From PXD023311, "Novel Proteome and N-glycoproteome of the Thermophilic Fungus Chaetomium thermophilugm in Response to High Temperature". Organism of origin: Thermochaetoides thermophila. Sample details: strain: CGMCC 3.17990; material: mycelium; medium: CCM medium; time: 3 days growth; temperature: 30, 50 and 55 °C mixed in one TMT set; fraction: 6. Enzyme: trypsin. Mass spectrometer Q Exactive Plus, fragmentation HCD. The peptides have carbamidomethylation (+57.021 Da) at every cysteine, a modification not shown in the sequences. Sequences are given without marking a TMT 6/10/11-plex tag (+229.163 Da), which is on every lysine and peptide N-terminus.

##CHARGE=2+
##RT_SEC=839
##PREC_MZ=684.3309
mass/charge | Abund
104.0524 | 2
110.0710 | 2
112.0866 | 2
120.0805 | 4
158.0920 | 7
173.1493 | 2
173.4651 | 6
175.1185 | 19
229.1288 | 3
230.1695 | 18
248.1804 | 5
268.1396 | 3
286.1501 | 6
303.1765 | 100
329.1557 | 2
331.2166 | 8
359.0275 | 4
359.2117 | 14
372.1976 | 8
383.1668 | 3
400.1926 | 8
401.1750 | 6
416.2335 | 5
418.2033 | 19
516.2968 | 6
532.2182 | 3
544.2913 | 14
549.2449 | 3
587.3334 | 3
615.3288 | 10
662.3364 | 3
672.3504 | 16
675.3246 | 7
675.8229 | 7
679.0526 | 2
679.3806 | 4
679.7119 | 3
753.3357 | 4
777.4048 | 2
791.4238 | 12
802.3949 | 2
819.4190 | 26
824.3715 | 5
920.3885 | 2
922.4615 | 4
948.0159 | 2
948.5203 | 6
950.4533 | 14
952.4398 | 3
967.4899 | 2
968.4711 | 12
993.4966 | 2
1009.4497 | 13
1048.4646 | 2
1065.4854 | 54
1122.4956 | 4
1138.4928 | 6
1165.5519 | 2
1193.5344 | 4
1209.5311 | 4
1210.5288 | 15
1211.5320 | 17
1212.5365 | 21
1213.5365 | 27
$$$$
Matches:
1. EGQAGFMN(deam)GAR	0.99
Mods: deamidation on N8
Molecular formula: C54[13C]4H91N16[15N]O19S
Calculated mass: 1366.6502 Da
Precursor mass error: -2.2 ppm
Bonds covered: 9 of 10
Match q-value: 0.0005
Protein: Calcium/calmodulin dependent protein kinase-like protein (CTHT_0016150, G0S266)
Position in protein: 328-338
Matched peaks:
ion	m/z
imm M	104.0524
imm R-17	112.0866
imm F	120.0805
y1-17	158.0920
y1	175.1185
y2-17	229.1288
cleaved tag	230.1695
y3-17	286.1501
y3	303.1765
a1	331.2166
b1	359.2117
y4-18	400.1926
y4-17	401.1750
b2	416.2335
y4	418.2033
a3	516.2968
y5-17	532.2182
b3	544.2913
y5	549.2449
a4	587.3334
b4	615.3288
b5	672.3504
prec-18^2	675.3246
prec-17^2	675.8229
y7	753.3357
a6	791.4238
b6-17	802.3949
b6	819.4190
y8	824.3715
a7	922.4615
b7	950.4533
y10	1009.4497
b8-17	1048.4646
b8	1065.4854
a10	1165.5519
b10	1193.5344